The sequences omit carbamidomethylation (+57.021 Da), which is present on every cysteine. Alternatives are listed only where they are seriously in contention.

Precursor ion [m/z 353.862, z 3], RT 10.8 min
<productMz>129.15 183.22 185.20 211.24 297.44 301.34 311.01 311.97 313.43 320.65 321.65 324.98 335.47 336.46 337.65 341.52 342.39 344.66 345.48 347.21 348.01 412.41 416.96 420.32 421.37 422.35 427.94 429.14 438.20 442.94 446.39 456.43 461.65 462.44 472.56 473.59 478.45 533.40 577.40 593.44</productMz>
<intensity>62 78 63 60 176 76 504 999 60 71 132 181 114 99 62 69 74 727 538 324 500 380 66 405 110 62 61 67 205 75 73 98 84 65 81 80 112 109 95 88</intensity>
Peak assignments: 185.20 y1, 313.43 y2, 412.41 y3, 311.97 y5(2+), 301.34 b2, 438.20 b3, 324.98 b5(2+), 420.32 b3-H2O, 348.01 prec-H2O(3+), 421.37 b3-H2O+i
Suggested sequence: HYHPIVQR(+10.01) (confident)
Modified residues: a heavy SILAC label on R8
Explained intensity: 41%
Bond coverage: 5 of 7
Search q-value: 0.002
Observed mass: 1058.564 Da
Order not fixed by the main ion series: H1-Y2, P4-I5

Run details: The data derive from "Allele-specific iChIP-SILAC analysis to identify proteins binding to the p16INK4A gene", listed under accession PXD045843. The sample under study is from Homo sapiens. The sample: strain: HCT116; material: cells; treatment: anti-FLAG immunoprecipitation (iChIP of p16INK4A locus). Digest: trypsin. Acquired on LTQ Orbitrap Velos with CID. Expect fragment mass errors of up to 0.5 m/z.